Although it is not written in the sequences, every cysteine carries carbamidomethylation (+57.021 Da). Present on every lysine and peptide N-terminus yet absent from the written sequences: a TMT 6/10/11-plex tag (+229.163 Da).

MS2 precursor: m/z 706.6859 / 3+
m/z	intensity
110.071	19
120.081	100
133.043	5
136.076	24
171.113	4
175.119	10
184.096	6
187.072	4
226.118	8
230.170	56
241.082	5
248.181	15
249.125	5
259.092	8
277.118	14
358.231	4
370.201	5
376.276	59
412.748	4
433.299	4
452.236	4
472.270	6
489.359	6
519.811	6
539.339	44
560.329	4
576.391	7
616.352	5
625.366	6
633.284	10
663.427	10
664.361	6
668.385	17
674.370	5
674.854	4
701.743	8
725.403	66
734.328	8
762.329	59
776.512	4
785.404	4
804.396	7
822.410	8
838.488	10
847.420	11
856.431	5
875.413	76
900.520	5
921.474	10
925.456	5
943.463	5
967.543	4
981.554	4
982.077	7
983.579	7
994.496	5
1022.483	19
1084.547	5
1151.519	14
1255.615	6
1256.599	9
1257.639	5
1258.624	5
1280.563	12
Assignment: QN[Deamidated]CELFEQ[Deamidated]LGEYK
Match probability: 90%
Modifications: deamidation on N2 and deamidation on Q8
Elemental formula: C88[13C]8H146N18[15N]2O31S
Precursor error: -1.6 ppm
Protein match: Albumin (ALB, P02768)
Residues: 414-426
Organism: Homo sapiens
Observed mass: 2117.036 Da
Stretches of unproven order: N2-C3
Peaks accounted for: 120.081 -> imm. F, 875.413 -> b5, 725.403 -> y4, 762.329 -> b4, 376.276 -> y1, 230.170 -> cleaved tag, 539.339 -> y2, 136.076 -> imm. Y, 1022.483 -> b6, 668.385 -> y3, 277.118 -> FE internal, 1151.519 -> b7, 1280.563 -> b8, 847.420 -> a5, 838.488 -> y5, 633.284 -> b3, 259.092 -> EQ[Deamidated] internal, 249.125 -> FE-CO internal, 133.043 -> imm. C(cam), 241.082 -> EQ[Deamidated]-H2O internal, 358.231 -> b1, 187.072 -> GE internal, 171.113 -> LG internal

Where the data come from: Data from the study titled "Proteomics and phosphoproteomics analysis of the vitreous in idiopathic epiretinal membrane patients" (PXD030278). Derived from Homo sapiens. Experimental condition: material: vitreous humor. The protein sample was treated with trypsin for digestion. Instrument: Orbitrap Exploris 480; fragmentation: HCD.